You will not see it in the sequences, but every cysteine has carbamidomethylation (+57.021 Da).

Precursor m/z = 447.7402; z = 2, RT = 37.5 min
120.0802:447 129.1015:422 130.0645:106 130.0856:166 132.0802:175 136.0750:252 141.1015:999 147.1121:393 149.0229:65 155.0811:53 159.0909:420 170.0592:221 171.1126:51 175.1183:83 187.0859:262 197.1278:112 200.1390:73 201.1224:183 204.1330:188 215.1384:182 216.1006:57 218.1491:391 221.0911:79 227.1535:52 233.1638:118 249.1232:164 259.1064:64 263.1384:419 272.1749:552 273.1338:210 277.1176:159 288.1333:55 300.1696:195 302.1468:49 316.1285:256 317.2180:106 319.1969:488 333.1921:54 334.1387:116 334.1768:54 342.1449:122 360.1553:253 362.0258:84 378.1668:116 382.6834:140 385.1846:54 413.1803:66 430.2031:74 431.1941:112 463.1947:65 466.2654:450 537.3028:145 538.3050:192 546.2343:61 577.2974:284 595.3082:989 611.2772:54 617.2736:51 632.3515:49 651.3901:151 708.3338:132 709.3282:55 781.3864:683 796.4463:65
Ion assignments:
y1+: 147.11
y2+: 218.15
y3+: 319.20
y4+: 466.27
y5+: 595.31
y6+: 781.39
b2+: 300.17
y1-H2O+: 129.10
y1-NH3+: 130.09
y2-H2O+: 200.14
y2-NH3+: 201.12
y5-H2O+: 577.30
y6-NH3++: 382.68
a2+: 272.17
internal FT: 249.12
internal EF-H2O: 259.11
internal EF: 277.12
internal WE-CO: 288.13
internal WE: 316.13
internal EFT-H2O: 360.16
internal EFT: 378.17
internal WEF: 463.19
F immonium: 120.08
W immonium: 159.09
Best hit: LWEFTAK (confident)
Modified residues: none
Backbone bonds with an ion: 6 of 6
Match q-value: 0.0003
Source protein: Nucleolar protein 9 (NOP9, P47077)
Neutral mass: 893.466 Da
Order not fixed by the main ion series: none

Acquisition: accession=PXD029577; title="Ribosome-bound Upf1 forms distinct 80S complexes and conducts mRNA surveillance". The sample was obtained from Saccharomyces cerevisiae. Conditions of this sample: method: Orbitrap Fusion Lumos, C-terminal FLAG tag dataset. Digestion of the proteins employed trypsin.